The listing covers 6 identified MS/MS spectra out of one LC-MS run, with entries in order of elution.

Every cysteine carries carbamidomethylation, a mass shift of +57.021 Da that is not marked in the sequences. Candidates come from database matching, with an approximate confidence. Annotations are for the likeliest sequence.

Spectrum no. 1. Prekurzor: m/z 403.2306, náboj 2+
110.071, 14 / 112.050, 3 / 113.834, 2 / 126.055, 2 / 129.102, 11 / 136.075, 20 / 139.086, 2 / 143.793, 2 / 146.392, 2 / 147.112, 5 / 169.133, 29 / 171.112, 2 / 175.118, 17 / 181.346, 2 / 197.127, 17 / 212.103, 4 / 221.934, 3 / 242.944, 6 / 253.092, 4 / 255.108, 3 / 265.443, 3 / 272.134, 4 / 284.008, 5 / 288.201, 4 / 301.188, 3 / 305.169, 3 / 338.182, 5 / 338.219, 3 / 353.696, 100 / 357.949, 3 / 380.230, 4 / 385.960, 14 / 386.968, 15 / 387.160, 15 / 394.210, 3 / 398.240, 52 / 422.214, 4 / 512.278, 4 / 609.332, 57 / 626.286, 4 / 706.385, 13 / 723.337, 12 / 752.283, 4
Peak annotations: {"129.102": "y1-H2O", "147.112": "y1", "169.133": "a2", "197.127": "b2", "212.103": "internal-PN", "301.188": "y3", "305.169": "y6^2+", "353.696": "y7^2+", "380.230": "y4-H2O", "398.240": "y4", "512.278": "y5", "609.332": "y6", "706.385": "y7"}
Best candidate: VPPNPPGK (secure)

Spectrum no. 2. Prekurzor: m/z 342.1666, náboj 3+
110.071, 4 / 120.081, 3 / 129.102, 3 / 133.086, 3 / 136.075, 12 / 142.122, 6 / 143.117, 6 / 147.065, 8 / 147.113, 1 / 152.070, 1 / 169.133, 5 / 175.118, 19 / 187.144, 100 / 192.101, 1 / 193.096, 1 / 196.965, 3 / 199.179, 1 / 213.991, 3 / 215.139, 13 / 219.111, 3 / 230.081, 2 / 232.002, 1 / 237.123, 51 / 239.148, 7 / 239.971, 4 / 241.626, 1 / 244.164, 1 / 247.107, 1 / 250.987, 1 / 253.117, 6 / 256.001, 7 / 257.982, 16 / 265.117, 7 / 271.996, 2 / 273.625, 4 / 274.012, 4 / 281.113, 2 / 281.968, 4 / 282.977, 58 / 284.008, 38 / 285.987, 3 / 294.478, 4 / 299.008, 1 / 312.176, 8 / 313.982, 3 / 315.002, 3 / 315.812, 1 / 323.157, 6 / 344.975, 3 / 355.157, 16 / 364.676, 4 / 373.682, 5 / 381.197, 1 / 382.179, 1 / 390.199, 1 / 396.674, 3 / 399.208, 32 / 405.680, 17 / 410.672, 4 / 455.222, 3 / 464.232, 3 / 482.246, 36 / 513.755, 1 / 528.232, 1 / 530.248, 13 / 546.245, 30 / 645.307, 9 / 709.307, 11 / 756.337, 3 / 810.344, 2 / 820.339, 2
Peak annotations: {"110.071": "imm. H", "136.075": "imm. Y", "175.118": "y1", "187.144": "a2", "215.139": "b2", "237.123": "internal-TY-CO", "241.626": "y4-CH4SO^2+", "247.107": "internal-TY-H2O", "265.117": "internal-TY", "273.625": "y4^2+", "312.176": "y2", "323.157": "y5-CH4SO^2+", "355.157": "y5^2+", "373.682": "y6-CH4SO^2+", "381.197": "y3-H2O", "382.179": "y3-NH3", "396.674": "y6-H2O^2+", "399.208": "y3", "405.680": "y6^2+", "482.246": "y4-CH4SO", "528.232": "y4-H2O", "546.245": "y4", "645.307": "y5-CH4SO", "709.307": "y5"}
Best candidate: TLTYM(+15.99)SHR (secure)

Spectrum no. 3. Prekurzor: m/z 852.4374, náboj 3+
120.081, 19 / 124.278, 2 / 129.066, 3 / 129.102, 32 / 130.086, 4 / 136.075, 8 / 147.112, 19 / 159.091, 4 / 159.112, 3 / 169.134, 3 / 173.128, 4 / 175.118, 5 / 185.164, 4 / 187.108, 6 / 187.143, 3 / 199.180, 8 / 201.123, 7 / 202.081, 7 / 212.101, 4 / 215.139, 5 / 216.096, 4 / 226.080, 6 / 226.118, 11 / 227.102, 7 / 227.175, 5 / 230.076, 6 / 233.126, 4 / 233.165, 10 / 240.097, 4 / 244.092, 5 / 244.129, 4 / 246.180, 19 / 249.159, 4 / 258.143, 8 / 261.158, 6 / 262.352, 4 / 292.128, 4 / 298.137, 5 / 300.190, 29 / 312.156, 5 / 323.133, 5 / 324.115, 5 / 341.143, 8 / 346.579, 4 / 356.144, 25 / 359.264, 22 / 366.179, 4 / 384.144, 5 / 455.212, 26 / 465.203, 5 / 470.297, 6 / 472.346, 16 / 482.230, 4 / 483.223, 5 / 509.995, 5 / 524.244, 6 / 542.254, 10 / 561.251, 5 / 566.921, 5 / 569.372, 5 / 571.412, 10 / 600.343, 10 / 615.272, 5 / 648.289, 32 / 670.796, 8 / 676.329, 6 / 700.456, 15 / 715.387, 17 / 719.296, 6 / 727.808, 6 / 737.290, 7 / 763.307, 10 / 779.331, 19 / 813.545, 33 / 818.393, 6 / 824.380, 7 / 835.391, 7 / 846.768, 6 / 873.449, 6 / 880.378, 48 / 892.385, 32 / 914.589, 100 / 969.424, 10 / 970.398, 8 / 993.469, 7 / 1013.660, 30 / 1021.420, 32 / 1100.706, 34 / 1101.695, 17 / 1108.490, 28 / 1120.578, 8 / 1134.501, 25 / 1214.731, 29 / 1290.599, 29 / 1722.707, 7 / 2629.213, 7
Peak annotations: {"129.102": "y1-H2O", "130.086": "y1-NH3", "147.112": "y1", "202.081": "a2", "230.076": "b2", "246.180": "y2", "341.143": "b3-NH3", "359.264": "y3", "472.346": "y4", "524.244": "b5-H2O", "542.254": "b5", "571.412": "y5", "700.456": "y6", "719.296": "b13-NH3^2+", "727.808": "b13^2+", "813.545": "y7", "914.589": "y8", "969.424": "b9", "1013.660": "y9", "1214.731": "y11"}
Best candidate: NDKPSPNSENEQNSVTLEVLLVK picked at isotope +1 (probable)

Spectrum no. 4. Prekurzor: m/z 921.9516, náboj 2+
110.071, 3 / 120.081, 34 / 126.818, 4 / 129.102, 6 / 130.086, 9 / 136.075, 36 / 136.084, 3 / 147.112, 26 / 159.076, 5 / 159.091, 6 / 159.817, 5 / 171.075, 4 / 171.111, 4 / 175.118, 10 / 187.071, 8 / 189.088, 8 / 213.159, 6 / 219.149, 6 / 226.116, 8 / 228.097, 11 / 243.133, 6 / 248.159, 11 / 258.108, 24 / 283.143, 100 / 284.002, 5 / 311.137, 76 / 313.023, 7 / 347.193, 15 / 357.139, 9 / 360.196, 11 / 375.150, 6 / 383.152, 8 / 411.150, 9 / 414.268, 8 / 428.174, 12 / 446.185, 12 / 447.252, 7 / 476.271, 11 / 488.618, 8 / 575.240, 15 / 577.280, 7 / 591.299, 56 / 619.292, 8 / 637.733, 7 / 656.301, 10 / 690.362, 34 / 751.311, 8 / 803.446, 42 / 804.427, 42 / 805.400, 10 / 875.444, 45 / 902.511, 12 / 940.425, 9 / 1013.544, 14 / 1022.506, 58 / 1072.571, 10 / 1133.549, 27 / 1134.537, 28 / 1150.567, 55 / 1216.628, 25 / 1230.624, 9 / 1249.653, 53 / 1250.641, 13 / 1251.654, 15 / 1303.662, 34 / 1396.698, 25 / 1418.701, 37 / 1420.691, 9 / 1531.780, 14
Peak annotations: {"120.081": "imm. F", "129.102": "y1-H2O", "130.086": "y1-NH3", "136.075": "imm. Y", "147.112": "y1", "159.076": "internal-GE-CO", "187.071": "internal-GE", "213.159": "internal-VL", "248.159": "y2", "258.108": "internal-EQ", "283.143": "a2", "311.137": "b2", "476.271": "y4", "591.299": "y5", "690.362": "y6", "803.446": "y7", "902.511": "y8", "1013.544": "y9-NH3", "1134.537": "b10-H2O", "1216.628": "y11", "1303.662": "y12", "1418.701": "y13", "1531.780": "y14"}
Best candidate: FYLDSGEQVLVDVETK picked at isotope +1 (probable)

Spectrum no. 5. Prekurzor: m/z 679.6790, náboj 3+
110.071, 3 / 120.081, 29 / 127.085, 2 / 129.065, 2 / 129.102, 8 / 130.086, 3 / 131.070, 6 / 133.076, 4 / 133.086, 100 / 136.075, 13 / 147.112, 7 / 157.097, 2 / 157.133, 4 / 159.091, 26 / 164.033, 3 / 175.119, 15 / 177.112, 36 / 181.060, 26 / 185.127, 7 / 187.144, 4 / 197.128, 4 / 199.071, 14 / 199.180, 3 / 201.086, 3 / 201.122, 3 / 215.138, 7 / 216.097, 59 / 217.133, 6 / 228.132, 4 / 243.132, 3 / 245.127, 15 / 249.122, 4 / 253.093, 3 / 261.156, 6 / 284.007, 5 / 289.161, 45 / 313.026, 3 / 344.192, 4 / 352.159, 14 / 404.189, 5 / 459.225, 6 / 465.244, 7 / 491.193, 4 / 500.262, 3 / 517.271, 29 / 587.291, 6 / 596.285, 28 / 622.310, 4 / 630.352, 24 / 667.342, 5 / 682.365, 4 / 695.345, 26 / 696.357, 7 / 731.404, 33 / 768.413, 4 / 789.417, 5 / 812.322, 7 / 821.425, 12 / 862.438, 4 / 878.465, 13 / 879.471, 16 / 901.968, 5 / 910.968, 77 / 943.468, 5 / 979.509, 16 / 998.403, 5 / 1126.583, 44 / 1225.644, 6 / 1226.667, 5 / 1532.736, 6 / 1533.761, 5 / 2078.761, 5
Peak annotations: {"110.071": "imm. H", "120.081": "imm. F", "175.119": "y1", "187.144": "internal-TI-CO", "197.128": "internal-TI-H2O", "199.071": "b2-NH3", "215.138": "internal-TI", "216.097": "b2", "217.133": "internal-PF-CO", "245.127": "internal-PF", "249.122": "internal-FT", "253.093": "internal-DH", "289.161": "y2", "352.159": "internal-VDH", "404.189": "y3", "459.225": "internal-PFVD", "517.271": "y4", "596.285": "internal-PFVDH", "630.352": "y5", "695.345": "internal-PFVDHV", "731.404": "y6", "862.438": "y14^2+", "878.465": "y7", "879.471": "y7 M+1", "901.968": "y15-H2O^2+", "910.968": "y15^2+", "979.509": "y8", "1126.583": "y9", "1225.644": "y10"}
Best candidate: SQPFVDHVFTFTILDNR picked at isotope +1 (probable)

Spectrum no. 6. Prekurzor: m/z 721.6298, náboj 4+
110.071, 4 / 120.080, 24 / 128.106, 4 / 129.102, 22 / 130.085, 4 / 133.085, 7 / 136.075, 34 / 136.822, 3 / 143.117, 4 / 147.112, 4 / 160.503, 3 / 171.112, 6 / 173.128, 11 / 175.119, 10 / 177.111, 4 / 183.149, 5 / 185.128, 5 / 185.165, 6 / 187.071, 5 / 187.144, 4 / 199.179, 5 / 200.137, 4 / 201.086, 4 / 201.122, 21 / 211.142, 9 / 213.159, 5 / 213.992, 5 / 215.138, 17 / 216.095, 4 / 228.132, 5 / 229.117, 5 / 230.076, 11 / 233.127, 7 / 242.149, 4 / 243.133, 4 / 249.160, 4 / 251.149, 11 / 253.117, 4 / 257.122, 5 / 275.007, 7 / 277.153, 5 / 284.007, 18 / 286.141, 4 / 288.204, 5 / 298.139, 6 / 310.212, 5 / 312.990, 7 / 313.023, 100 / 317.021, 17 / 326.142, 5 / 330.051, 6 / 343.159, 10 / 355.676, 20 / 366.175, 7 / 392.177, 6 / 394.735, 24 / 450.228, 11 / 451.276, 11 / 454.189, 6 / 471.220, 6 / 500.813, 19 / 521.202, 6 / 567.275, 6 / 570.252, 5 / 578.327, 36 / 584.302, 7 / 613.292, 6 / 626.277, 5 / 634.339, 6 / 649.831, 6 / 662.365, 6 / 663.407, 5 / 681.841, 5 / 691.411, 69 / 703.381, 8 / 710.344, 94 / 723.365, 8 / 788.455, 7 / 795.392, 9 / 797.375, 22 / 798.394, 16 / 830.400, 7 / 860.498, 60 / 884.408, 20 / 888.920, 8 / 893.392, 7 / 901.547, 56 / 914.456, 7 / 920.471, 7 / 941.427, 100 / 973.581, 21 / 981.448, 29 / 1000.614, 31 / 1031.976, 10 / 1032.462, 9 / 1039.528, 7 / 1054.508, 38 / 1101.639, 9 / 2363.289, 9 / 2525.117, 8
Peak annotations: {"110.071": "imm. H", "136.075": "imm. Y", "143.117": "internal-LG-CO", "171.112": "internal-LG", "175.119": "y1", "183.149": "internal-LP-CO", "185.165": "internal-LV-CO", "187.071": "internal-GE", "200.137": "internal-VQ-CO", "201.122": "internal-DL-CO", "211.142": "internal-LP", "213.159": "internal-LV", "228.132": "internal-VQ", "229.117": "internal-DL", "251.149": "b2", "257.122": "internal-QQ", "286.141": "internal-GEV", "310.212": "internal-VLP", "355.676": "y6^2+", "366.175": "b3", "394.735": "b7^2+", "450.228": "y4", "451.276": "b8^2+", "471.220": "y9^2+", "500.813": "b9^2+", "578.327": "b5", "613.292": "y5", "691.411": "b6", "710.344": "y6", "788.455": "b7", "797.375": "y7", "884.408": "y8", "901.547": "b8", "941.427": "y9", "1000.614": "b9", "1054.508": "y10"}
Best candidate: LHDLVLPLVMGVQQGEVLGSSPYTSSR picked at isotope +1 (probable)

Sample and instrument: Biological source: Homo sapiens. For digestion, trypsin was used. Fragmented using HCD.